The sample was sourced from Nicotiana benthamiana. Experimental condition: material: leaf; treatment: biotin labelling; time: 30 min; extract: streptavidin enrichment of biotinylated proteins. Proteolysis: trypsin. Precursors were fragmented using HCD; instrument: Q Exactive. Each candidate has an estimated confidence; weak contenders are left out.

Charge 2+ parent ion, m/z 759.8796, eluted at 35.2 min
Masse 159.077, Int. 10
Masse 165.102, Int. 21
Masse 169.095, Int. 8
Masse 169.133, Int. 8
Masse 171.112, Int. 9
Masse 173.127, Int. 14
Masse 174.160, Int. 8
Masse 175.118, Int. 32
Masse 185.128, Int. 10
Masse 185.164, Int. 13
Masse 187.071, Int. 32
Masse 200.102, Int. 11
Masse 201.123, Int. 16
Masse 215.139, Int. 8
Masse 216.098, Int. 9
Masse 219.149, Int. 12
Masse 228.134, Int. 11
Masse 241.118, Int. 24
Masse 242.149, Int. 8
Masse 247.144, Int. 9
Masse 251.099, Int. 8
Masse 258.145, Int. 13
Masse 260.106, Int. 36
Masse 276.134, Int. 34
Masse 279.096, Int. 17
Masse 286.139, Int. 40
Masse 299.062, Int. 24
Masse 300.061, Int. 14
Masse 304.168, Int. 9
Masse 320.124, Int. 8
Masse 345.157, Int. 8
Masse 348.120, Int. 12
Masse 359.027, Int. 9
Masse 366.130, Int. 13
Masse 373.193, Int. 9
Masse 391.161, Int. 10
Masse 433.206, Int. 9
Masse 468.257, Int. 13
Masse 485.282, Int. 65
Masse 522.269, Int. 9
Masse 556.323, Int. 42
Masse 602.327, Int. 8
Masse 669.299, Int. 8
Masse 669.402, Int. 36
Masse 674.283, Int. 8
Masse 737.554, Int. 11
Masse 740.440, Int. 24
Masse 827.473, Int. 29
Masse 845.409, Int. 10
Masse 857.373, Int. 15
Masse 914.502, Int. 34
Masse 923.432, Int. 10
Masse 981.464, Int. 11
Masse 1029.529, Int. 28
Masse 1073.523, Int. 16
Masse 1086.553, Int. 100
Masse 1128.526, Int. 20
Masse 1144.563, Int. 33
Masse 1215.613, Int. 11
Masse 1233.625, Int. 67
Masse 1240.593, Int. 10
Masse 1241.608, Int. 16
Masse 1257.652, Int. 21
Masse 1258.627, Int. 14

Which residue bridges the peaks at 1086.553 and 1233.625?
The interval measures 147.072 and matches phenylalanine (F), residue mass 147.068.

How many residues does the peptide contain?
16 residues in total.

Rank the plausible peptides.
N[Deamidated]AVFGDSSALAPGGVR [0.98]

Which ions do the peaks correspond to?
- a2, 159.077
- internal-AP, 169.095
- internal-AV, 171.112
- y1, 175.118
- internal-AL, 185.128
- b2, 187.071
- internal-VF-28, 219.149
- internal-VF, 247.144
- a3, 258.145
- b3, 286.139
- internal-FGD, 320.124
- b4, 433.206
- y5-17, 468.257
- y5, 485.282
- y6, 556.323
- y7, 669.402
- y8, 740.440
- y9, 827.473
- y10, 914.502
- y11, 1029.529
- y12, 1086.553
- y13-18, 1215.613
- y13, 1233.625

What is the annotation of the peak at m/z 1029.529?
m/z 1029.529, ion y11, the last 11 residues (DSSALAPGGVR), charge 1+.

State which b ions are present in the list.
b2, b3 and b4.

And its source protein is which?
Serine hydroxymethyltransferase (LOC104217513, A0A1U7VDD2, Nicotiana sylvestris), residues 374 to 389 (shared; other genes: 4).

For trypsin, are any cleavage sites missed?
Zero.